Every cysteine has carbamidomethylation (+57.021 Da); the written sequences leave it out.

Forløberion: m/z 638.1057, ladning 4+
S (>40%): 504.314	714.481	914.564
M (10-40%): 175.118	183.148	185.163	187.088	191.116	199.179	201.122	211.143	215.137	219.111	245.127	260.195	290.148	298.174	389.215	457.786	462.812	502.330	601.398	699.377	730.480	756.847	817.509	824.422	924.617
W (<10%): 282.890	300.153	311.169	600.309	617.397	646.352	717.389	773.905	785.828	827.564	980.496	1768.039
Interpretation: EDHAKQEVFELEGIPILVTLLR - fairly high, 90%
Mods: none; Molecular formula: C116H189N29O35; Error: +1.4 ppm; Cleavages seen: 7 of 21; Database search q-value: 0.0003; Taxon: Sparus aurata
Peak labels: 175.118 (y1), 300.153 (internal LEG), 462.812 (y8^2), 502.330 (y4), 601.398 (y5), 714.481 (y6), 756.847 (b13^2), 827.564 (y7), 924.617 (y8)

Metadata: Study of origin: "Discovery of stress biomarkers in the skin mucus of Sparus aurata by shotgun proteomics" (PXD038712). Taxon: Sparus aurata. Sample details: material: skin mucus; treatment: hypoxia. Digested with trypsin. The peptides were measured on Q Exactive.